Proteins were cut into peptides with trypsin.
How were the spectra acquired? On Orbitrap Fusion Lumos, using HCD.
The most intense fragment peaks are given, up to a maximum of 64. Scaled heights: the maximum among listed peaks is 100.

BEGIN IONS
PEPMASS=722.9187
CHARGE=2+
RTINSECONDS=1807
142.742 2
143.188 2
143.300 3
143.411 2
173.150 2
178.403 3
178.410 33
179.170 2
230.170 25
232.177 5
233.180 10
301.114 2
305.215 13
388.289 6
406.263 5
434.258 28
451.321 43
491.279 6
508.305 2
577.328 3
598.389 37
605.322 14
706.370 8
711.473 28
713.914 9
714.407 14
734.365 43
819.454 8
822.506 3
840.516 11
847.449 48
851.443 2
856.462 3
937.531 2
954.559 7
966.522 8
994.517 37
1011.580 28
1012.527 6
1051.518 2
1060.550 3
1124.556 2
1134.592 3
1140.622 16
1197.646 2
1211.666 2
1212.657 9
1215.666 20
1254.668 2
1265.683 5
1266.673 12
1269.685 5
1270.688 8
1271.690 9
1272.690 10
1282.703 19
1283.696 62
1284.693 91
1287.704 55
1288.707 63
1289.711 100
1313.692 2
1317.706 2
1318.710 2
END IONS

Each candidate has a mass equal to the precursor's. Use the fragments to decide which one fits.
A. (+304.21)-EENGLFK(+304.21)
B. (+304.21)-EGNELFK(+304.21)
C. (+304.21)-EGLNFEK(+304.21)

(B)
Matched b and y ions per candidate: 8 for A, 12 for B and 6 for C.

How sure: firm
Peak annotations: b5 (847.449), b4 (734.365), y1 (451.321), y2 (598.389), b6 (994.517), y3 (711.473), b1 (434.258), y6 (1011.580), precursor-17(2+) (714.407), b3 (605.322), cleaved tag (305.215), y4 (840.516), precursor-18(2+) (713.914), a5 (819.454), a4 (706.370), a6 (966.522), y5 (954.559), b2 (491.279), a1 (406.263), a3 (577.328), y4-18 (822.506), GNE internal (301.114), y5-17 (937.531)